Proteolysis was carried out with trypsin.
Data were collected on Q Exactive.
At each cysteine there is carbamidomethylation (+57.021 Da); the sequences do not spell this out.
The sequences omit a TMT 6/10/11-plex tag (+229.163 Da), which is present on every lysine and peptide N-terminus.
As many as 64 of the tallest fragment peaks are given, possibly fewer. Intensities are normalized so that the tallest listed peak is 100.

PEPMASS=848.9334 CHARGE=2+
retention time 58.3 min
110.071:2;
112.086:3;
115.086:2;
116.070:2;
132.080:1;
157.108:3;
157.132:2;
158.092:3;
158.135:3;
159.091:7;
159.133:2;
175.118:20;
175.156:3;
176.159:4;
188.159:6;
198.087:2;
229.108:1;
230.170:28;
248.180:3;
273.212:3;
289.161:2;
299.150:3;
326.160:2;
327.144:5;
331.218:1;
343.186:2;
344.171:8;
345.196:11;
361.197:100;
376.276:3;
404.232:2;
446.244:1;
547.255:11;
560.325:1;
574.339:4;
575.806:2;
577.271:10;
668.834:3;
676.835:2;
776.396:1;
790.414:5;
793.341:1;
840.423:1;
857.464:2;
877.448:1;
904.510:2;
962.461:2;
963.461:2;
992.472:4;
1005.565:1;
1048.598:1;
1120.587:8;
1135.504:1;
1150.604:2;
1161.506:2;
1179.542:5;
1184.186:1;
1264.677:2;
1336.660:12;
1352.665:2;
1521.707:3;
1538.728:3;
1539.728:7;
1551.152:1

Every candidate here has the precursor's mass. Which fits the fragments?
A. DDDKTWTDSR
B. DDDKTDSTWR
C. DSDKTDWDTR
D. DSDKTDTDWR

D, peptide DSDKTDTDWR. The number of matched b and y ions is 4 for A, 7 for B, 12 for C and 15 for D.

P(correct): 99%
Peak assignments: y1 at 175.118, y2 at 361.197, y4 at 577.271, y6 at 793.341, y7 at 1150.604, y7^2 at 575.806, y9 at 1352.665, y9^2 at 676.835, b1 at 345.196, b3 at 547.255, b4 at 904.510, b5 at 1005.565, b6 at 1120.587, b8 at 1336.660, b8^2 at 668.834, y1-H2O at 157.108, y1-NH3 at 158.092, y2-H2O at 343.186, y2-NH3 at 344.171, a2 at 404.232, parent-NH3^2 at 840.423, int. SDK at 560.325, int. DKT at 574.339, R-NH3 immonium at 112.086, W immonium at 159.091, whole tag at 230.170